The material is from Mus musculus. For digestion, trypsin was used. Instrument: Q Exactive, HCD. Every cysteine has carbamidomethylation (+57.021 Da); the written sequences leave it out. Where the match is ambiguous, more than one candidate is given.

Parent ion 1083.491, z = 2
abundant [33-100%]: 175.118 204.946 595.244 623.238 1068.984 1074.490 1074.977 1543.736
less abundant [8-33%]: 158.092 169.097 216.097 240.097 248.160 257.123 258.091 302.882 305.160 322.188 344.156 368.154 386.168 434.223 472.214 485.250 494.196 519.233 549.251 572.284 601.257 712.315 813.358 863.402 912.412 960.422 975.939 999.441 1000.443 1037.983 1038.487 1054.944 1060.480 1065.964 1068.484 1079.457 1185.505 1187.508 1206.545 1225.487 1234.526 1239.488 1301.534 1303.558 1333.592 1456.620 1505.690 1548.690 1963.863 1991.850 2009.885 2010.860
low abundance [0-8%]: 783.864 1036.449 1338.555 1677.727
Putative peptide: SQQQEPLVCPNYQSYFR plus a sodium ion in place of a proton (+21.982 Da), site not determined
Conf.: 0.90
Assigned peaks: y1 175.118, y2 322.188, y3 485.250, y4 572.284, y6 863.402, y8 1074.490, y9 1234.526, y10 1333.592, y12 1543.736, y15(2+) 975.939, b2 216.097, b3 344.156, b4 472.214, b5 623.238, b11 1303.558, b16 1991.850, y1-17 158.092, y2-17 305.160, y7-17 960.422, y13-17 1677.727, a5 595.244, a16 1963.863, prec-17(2+) 1074.977, int QQ 257.123, int CP 258.091